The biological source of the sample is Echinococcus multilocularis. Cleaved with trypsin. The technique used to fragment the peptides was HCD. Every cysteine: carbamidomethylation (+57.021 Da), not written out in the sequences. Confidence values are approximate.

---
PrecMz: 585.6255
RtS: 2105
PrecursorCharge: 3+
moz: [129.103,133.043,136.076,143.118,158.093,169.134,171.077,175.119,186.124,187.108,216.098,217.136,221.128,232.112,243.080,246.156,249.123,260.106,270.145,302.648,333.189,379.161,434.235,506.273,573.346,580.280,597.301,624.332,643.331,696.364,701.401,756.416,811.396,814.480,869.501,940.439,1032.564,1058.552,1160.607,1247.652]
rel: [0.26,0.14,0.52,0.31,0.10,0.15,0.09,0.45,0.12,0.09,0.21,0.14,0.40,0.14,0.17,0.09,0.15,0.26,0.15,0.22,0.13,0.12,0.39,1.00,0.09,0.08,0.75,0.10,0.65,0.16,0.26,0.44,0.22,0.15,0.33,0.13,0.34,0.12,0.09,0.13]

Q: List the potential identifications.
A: {"VCTFSQYLLHPYAR": "99%"}

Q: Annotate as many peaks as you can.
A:
ion	m/z
immonium C(cam)	133.043
immonium Y	136.076
y1-NH3	158.093
y1	175.119
internal-SQ	216.098
internal-TF-CO	221.128
a2	232.112
y2	246.156
internal-TF	249.123
b2	260.106
internal-SQY	379.161
y4	506.273
y10^2+	624.332
y5	643.331
y6	756.416
y7	869.501
y8	1032.564
y10	1247.652

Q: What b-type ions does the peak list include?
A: b2.

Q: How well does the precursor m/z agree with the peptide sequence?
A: By calculation the m/z is 585.6276, which means an error of -3.6 ppm.

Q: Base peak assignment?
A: The identity of the m/z 506.273 peak is y4: the last 4 residues (PYAR), charge 1+.